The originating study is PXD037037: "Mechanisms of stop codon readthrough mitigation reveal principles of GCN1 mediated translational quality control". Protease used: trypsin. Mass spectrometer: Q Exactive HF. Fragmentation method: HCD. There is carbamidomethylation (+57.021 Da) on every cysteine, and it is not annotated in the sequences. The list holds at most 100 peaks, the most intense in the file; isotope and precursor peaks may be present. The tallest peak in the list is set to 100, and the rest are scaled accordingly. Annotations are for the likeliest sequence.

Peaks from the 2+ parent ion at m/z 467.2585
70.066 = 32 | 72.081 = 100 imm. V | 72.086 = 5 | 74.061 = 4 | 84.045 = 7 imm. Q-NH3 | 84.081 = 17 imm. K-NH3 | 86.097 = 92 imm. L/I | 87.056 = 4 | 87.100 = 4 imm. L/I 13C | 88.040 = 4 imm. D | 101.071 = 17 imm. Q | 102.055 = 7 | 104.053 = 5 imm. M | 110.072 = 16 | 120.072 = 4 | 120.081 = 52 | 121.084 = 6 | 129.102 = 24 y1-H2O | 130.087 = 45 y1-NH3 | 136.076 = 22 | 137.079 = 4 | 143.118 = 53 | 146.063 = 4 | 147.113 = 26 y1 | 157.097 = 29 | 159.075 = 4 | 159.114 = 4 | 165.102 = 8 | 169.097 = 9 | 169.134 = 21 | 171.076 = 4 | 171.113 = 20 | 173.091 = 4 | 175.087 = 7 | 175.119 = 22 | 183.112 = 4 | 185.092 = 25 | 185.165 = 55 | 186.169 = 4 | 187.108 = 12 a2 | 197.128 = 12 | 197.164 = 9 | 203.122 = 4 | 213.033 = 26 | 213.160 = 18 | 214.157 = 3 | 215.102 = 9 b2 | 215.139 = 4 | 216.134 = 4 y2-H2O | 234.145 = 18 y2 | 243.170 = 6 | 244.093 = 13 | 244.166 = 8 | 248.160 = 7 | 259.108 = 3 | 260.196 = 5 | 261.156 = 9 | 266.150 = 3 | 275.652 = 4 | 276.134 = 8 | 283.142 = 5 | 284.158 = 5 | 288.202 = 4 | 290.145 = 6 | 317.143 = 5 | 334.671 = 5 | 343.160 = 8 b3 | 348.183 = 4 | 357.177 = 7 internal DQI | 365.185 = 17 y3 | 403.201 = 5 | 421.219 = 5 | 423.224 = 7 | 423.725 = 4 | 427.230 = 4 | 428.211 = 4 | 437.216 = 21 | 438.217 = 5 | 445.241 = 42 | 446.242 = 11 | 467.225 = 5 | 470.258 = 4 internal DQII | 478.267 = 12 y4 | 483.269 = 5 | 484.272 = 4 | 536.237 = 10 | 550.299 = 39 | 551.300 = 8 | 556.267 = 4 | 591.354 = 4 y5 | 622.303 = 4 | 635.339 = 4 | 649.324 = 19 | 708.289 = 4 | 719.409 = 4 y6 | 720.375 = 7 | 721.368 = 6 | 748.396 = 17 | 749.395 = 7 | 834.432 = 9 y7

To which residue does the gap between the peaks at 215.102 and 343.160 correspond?
It works out to 128.058, which fits glutamine (Q) (residue mass 128.059).

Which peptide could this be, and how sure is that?
VDQIIMSK [very strong, 99%]

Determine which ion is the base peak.
m/z 72.081 corresponds to imm. V, i.e. the immonium ion of valine.